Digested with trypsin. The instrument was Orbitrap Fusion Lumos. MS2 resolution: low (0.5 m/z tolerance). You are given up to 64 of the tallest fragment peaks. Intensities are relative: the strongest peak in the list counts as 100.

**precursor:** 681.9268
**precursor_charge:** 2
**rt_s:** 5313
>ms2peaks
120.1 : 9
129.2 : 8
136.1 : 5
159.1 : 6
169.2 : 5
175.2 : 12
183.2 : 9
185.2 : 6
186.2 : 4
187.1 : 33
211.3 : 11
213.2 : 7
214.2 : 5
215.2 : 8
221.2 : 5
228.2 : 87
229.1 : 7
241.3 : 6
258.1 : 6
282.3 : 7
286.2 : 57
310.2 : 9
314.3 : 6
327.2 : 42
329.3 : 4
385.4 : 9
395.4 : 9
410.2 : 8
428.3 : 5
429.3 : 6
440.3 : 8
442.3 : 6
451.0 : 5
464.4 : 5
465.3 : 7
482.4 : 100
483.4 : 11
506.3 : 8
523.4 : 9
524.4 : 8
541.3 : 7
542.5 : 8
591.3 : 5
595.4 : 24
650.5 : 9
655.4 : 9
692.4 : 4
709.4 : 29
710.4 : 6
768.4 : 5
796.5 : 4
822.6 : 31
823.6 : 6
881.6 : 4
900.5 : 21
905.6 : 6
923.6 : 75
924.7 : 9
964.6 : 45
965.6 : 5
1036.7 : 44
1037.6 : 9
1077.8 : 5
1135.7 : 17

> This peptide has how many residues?
It contains 12 residues.

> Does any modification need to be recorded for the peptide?
No, nothing to report.

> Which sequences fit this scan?
LNVLTLNLPPLR
Estimated probability: 99%

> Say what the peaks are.
  175.2 y1
  385.4 y3
  482.4 y4
  595.4 y5
  709.4 y6
  822.6 y7
  923.6 y8
  1036.7 y9
  1135.7 y10
  228.2 b2
  327.2 b3
  440.3 b4
  541.3 b5
  768.4 b7
  881.6 b8
  464.4 y4-H2O
  465.3 y4-NH3
  692.4 y6-NH3
  905.6 y8-H2O
  211.3 b2-NH3
  310.2 b3-NH3
  523.4 b5-H2O
  483.4 y4 isotope
  710.4 y6 isotope
  823.6 y7 isotope
  924.7 y8 isotope
  1037.6 y9 isotope

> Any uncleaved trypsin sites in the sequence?
There are none.